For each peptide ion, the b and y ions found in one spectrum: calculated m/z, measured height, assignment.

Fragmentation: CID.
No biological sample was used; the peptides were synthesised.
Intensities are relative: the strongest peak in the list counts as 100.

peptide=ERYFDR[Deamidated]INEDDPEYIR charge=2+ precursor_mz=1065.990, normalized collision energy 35
• 451.266 = 4 y3
• 677.362 = 100 y5
• 711.310 = 27 b5
• 792.389 = 22 y6
• 907.416 = 1 y7
• 981.479 = 2 b7
• 1001.469 = 6 y15++
• 1036.458 = 12 y8
• 1150.501 = 1 y9
• 1263.585 = 4 y10
• 1339.591 = 9 b10
• 1420.670 = 10 y11
• 1454.618 = 31 b11

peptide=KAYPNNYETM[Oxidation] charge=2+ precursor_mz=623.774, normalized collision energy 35
• 200.139 = 2 b2
• 267.101 = 25 y2
• 344.674 = 11 b6++
• 363.203 = 49 b3
• 396.144 = 6 y3
• 460.255 = 1 b4
• 541.251 = 5 b9++
• 559.207 = 15 y4
• 574.298 = 5 b5
• 673.250 = 4 y5
• 688.341 = 15 b6
• 787.293 = 2 y6
• 851.405 = 24 b7
• 884.345 = 100 y7
• 980.447 = 55 b8
• 1047.409 = 11 y8
• 1081.495 = 32 b9

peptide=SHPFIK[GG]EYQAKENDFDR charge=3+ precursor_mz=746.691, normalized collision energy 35
• 225.098 = 15 b2
• 412.724 = 1 b6++
• 437.214 = 7 y3
• 462.215 = 2 y7++
• 469.219 = 2 b4
• 497.733 = 3 y8++
• 552.241 = 3 y4
• 561.762 = 1 y9++
• 582.303 = 3 b5
• 622.807 = 1 b9++
• 643.294 = 10 y10++
• 658.325 = 2 b10++
• 666.284 = 6 y5
• 707.815 = 2 y11++
• 722.373 = 2 b11++
• 786.894 = 1 b12++
• 795.327 = 6 y6
• 824.441 = 1 b6
• 828.884 = 5 y12++
• 885.426 = 4 y13++
• 901.429 = 6 b14++
• 923.422 = 3 y7
• 953.484 = 3 b7
• 958.961 = 9 y14++
• 994.459 = 4 y8
• 1007.487 = 100 y15++
• 1032.477 = 7 b16++
• 1122.517 = 1 y9
• 1285.581 = 1 y10